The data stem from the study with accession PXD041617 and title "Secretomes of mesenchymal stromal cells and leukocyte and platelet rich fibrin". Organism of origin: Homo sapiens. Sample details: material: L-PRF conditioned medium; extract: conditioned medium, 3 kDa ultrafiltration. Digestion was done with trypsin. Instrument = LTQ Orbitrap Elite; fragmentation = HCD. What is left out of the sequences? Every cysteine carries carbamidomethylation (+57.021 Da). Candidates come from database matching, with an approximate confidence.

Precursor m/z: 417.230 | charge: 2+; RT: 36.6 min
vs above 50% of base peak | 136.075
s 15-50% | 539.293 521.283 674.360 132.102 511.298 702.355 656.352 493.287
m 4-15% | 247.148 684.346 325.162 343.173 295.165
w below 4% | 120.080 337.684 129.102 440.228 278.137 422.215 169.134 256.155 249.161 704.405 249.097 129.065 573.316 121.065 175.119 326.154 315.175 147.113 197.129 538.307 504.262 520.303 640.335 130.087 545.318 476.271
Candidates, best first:
* EGRPVYI - 98%
Modifications: none | Elemental formula: C38H60N10O11 | Calculated mass: 832.4443 Da | Bonds covered: 5 of 6 | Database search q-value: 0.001 | Source protein: Platelet glycoprotein 4 (CD36, P16671) | Location: 335-341 | Taxon: Homo sapiens | Precursor neutral mass: 832.445 Da | Specificity: one end was not made by the enzyme
Interpreted peaks: 132.102 is y_1; 136.075 is immonium Y; 169.134 is int PV-CO; 197.129 is int PV; 295.165 is y_2; 315.175 is a_3; 325.162 is b_3-H2O; 343.173 is b_3; 422.215 is b_4-H2O; 440.228 is b_4; 511.298 is a_5; 521.283 is b_5-H2O; 539.293 is b_5; 674.360 is a_6; 684.346 is b_6-H2O; 702.355 is b_6; 704.405 is y_6